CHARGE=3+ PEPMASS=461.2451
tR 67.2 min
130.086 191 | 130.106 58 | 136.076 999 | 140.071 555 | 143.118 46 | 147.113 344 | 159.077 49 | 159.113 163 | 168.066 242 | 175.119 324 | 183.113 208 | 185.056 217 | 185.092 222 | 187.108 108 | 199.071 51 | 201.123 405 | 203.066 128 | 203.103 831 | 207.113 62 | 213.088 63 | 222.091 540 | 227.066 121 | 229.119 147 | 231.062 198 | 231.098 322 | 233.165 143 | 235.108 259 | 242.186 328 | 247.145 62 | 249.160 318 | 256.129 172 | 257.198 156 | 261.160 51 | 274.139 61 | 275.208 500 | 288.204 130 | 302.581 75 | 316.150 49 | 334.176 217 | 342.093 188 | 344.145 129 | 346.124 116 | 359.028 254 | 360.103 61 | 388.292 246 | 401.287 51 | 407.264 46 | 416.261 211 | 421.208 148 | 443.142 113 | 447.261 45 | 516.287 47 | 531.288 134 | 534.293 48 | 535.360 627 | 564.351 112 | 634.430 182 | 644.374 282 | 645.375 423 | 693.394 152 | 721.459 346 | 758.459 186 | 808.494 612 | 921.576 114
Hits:
1) TEDDLSSVFLKK	0.99
Elemental formula: C61H100N14O22 | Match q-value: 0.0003 | Protein's organism: Cajanus cajan | Neutral mass: 1380.713 Da | Order not fixed by the main ion series: T1-E2
Peak identities:
203.103,a2
535.360,y4
808.494,y7
275.208,y2
721.459,y6
147.113,y1
231.098,b2
388.292,y3
334.176,int. SVF
130.086,y1-17
342.093,int. EDD-18
634.430,y5
256.129,int. SSV-18
257.198,y2-18
421.208,int. SSVF
344.145,int. DDL
346.124,b3
921.576,y8
443.142,b4-18
213.088,b2-18
274.139,int. SSV
360.103,int. EDD
316.150,int. DLS
447.261,int. SVFL

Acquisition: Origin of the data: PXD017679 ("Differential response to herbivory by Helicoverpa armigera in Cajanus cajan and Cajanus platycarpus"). Organism of origin: Cajanus cajan. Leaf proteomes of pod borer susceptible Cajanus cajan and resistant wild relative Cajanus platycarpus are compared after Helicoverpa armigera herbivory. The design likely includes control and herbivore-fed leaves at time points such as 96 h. Experimental condition: material: leaf. The peptides come from proteins digested with trypsin. Spectrometer: Q Exactive HF.